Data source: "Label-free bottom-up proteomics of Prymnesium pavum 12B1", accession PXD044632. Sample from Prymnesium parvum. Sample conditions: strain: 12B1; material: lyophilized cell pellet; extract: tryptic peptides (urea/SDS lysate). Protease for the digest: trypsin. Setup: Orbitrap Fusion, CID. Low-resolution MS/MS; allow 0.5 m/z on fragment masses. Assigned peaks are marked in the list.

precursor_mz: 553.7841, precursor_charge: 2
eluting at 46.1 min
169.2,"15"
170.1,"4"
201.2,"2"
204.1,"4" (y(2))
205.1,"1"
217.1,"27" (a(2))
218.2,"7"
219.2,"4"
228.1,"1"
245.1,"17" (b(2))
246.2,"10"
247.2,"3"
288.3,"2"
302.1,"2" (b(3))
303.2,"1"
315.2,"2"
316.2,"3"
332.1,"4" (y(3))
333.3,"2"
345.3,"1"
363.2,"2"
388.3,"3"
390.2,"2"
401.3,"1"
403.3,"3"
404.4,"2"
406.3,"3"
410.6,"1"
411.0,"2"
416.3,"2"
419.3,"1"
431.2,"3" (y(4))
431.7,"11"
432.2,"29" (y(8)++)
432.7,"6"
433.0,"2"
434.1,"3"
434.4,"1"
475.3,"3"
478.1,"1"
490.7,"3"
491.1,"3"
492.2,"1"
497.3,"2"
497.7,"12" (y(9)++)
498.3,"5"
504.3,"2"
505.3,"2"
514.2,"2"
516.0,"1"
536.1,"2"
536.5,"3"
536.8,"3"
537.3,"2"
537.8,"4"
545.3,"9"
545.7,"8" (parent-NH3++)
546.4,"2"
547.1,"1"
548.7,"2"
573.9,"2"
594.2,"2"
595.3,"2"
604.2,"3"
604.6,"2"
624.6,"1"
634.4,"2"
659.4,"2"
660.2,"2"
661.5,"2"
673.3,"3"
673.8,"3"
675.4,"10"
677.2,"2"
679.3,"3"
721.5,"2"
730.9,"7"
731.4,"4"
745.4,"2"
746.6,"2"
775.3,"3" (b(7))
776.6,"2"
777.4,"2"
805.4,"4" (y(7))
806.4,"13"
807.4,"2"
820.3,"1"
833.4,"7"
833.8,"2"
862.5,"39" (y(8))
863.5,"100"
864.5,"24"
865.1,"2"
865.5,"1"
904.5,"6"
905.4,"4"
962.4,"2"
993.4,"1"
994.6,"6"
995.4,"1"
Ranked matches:
* IMGPNYVQGK (confidence 0.99)
Modifications: none | Formula: C49H79N13O14S | Monoisotopic mass: 1105.5590 Da | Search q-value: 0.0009 | Species: Prymnesium parvum | Precursor neutral mass: 1105.554 Da | Order taken from the database: P4-Y6, G9-K10